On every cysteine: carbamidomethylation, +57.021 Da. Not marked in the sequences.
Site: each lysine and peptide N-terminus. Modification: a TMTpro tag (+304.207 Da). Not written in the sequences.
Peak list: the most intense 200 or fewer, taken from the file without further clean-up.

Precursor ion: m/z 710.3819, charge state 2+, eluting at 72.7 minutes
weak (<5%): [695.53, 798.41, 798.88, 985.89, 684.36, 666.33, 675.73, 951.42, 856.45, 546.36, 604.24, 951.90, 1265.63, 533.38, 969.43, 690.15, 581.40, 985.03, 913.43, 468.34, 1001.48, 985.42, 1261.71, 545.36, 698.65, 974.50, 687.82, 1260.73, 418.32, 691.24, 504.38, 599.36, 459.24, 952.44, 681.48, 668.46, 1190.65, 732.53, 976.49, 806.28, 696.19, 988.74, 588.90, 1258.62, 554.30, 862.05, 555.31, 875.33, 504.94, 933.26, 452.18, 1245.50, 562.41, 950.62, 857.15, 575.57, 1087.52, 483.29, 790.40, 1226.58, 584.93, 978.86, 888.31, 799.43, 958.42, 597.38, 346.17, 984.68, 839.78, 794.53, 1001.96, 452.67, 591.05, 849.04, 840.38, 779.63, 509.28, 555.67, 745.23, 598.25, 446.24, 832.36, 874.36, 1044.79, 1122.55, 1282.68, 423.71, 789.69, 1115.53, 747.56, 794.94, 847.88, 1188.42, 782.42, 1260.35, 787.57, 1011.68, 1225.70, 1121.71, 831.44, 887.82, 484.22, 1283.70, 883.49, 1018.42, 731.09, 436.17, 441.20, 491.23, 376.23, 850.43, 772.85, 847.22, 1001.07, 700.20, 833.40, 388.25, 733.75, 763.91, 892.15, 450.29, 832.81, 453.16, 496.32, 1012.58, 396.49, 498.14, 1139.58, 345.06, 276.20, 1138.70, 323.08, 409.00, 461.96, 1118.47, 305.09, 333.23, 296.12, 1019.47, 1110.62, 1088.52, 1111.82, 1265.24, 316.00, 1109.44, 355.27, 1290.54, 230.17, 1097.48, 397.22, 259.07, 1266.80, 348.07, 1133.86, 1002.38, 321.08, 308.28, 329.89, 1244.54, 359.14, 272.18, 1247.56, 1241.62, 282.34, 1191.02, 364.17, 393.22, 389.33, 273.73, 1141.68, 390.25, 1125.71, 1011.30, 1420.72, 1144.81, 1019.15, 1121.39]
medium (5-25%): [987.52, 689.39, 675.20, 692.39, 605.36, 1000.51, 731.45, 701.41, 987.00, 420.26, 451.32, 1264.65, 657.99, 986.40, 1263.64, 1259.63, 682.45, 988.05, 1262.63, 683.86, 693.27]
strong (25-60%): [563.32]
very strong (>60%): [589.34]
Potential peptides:
  DGPDWVLTGR - strong
Formula: C57[13C]7H99N15[15N]2O19
Error: +1.0 ppm
Bond coverage: 4 of 9
Source protein: Glutaryl-CoA dehydrogenase (KY5_1637c, A0A291Q586)
Ions assigned:
m/z 689.39: b4
m/z 1000.51: y9
m/z 731.45: y6
m/z 701.41: prec-H2O++
m/z 420.26: b1
m/z 546.36: a3
m/z 545.36: y5
m/z 974.50: b6
m/z 459.24: b2-H2O
m/z 732.53: y6 isotope

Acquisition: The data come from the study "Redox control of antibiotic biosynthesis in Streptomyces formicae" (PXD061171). Species sampled: Streptomyces formicae. Sample details: material: whole-cell biomass; medium: SFM agar; time: 5 days growth. Protein cleavage by trypsin. The fragmentation method was CID, and the measurements were made on Orbitrap Eclipse. The fragment scans are low resolution (about ±0.5 m/z).